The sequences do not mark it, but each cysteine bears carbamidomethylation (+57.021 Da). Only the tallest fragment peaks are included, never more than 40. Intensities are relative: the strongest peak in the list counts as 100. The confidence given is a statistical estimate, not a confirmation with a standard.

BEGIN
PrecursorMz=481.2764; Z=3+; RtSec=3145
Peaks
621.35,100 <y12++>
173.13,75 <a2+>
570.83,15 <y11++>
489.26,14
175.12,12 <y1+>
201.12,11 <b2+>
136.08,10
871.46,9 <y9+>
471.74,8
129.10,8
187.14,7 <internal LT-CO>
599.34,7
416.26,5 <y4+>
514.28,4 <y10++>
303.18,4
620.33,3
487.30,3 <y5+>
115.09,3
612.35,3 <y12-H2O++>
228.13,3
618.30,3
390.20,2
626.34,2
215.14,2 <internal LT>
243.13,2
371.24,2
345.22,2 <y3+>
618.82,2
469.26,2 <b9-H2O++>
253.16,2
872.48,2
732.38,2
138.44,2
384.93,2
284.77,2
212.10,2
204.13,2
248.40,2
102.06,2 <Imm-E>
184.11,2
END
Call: SLTLRPEGTAAAVR, very strong, 99%
Mods: none; Mass error: +1.7 ppm; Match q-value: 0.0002; Organism: Bacillus subtilis; Observed mass: 1440.807 Da; Stretches of unproven order: S1-L2, P6-T9, A12-V13

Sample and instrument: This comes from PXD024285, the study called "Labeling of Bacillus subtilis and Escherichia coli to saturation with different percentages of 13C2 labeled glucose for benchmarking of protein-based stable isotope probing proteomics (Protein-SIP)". The study's record names Escherichia coli and Bacillus subtilis subsp. subtilis 6051-HGW. Sample conditions: strain: ATCC 6051; material: cells; medium: Bacillus minimal medium with glucose; treatment: glucose-2-13C labeling; dose: 0% 13C2 glucose (natural abundance). Proteins were proteolysed with trypsin. Instrument = Q Exactive Plus; fragmentation = HCD.